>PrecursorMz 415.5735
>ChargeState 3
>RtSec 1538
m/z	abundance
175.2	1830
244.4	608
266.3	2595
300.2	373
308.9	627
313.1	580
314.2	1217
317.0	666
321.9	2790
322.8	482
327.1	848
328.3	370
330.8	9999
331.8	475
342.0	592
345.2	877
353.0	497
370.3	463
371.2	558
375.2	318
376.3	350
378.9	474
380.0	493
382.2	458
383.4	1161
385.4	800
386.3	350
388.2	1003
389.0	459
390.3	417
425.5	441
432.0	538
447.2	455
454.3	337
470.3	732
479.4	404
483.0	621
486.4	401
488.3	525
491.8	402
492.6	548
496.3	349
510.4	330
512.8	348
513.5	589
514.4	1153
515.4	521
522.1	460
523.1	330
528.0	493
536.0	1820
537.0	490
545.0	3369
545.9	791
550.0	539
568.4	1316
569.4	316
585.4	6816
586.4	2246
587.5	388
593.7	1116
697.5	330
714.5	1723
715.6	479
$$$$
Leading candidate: RLLSDETVRR
Est. probability: 0.99
PTMs: none | Molecular formula: C51H93N19O17 | Monoisotopic mass: 1243.6997 Da | Explained intensity: 65% | Backbone bonds with an ion: 7 of 9 | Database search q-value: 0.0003 | Species: Haloferax volcanii | Residues whose order the peaks leave open: T7-R9
Peaks accounted for: 175.2: y1 | 266.3: y4(2+) | 330.8: y5(2+) | 388.2: y6(2+) | 488.3: y8(2+) | 545.0: y9(2+) | 383.4: b3 | 470.3: b4 | 585.4: b5 | 714.5: b6 | 314.2: y2-17 | 514.4: y4-17 | 321.9: y5-18(2+) | 568.4: b5-17 | 536.0: b9(2+) or y9-18(2+) | 515.4: y4-17 13C | 569.4: b5-17 13C | 586.4: b5 13C | 715.6: b6 13C

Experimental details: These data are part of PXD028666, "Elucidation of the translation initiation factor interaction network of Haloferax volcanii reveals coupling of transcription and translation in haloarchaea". Sample from Haloferax volcanii. Sample conditions: material: cytoplasmic extract, nickel affinity eluate; extract: His6-tag co-affinity isolation, tryptic digest. The peptides come from proteins digested with trypsin. The instrument was LTQ Orbitrap Velos, and the fragmentation method was CID. Expect fragment mass errors of up to 0.5 m/z.